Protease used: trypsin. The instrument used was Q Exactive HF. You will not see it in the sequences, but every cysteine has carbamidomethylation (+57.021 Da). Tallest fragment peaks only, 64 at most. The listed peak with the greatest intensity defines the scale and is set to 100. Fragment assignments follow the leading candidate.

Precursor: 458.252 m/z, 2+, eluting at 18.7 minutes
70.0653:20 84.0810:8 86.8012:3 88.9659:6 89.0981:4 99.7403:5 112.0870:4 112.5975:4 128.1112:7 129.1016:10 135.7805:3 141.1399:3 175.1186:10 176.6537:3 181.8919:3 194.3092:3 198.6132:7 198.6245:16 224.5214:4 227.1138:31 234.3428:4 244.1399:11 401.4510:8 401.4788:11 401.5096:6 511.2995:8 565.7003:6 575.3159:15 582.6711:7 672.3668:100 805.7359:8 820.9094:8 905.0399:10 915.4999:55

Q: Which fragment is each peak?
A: 175.1186 (y1 +R), 575.3159 (y5), 672.3668 (y6 +P), 244.1399 (b2 +SR), 511.2995 (b5 +PGL), 227.1138 (b2-17), 915.4999 (parent), 70.0653 (imm(P)), 112.0870 (imm(R-17))

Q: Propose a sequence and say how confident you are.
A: SRPGLTER
Confidence: fairly high

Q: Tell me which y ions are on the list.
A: y1, y5 and y6.

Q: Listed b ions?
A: b2 and b5.

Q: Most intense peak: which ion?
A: For m/z 672.3668, the assignment is y6: the last 6 residues (PGLTER), charge 1+.

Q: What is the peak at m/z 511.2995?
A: m/z 511.2995 is identified as b5, representing the first 5 residues (SRPGL), charge 1+.